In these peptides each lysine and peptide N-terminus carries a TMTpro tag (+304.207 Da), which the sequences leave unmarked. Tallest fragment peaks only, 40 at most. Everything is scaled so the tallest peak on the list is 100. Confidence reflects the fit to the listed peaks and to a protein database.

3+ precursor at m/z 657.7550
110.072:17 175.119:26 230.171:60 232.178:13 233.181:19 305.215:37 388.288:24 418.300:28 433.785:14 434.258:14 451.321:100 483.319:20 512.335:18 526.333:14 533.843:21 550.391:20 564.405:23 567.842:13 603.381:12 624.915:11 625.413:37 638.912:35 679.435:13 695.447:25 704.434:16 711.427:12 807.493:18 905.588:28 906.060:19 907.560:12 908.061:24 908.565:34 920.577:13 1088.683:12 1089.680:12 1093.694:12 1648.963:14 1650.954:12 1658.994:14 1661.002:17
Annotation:
451.321 y1
564.405 y2
695.447 y3
905.588 y5
434.258 b1
433.785 b2^2
483.319 b3^2
533.843 b4^2
638.912 b6^2
704.434 b7^2
1088.683 y7-17
305.215 intact tag
1089.680 y7-17 M+1
Candidates, best first:
1. EKVTPLMIK: very strong
Elemental formula: C72[13C]21H162N14[15N]6O22S
Cleavages seen: 7 of 8
Protein: Selenide, water dikinase 2 (Sephs2, P97364)
Residues: 192-200
Organism: Mus musculus
Measured neutral mass: 1970.243 Da

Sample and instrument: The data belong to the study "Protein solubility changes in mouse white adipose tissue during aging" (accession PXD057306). The sample comes from Mus musculus. Experimental condition: run type: fraction series; material: white adipose tissue; fraction: basic pH reverse phase fraction 40. Digestion enzyme: trypsin. Mass spectrometer: Q Exactive HF. Fragmentation method: HCD.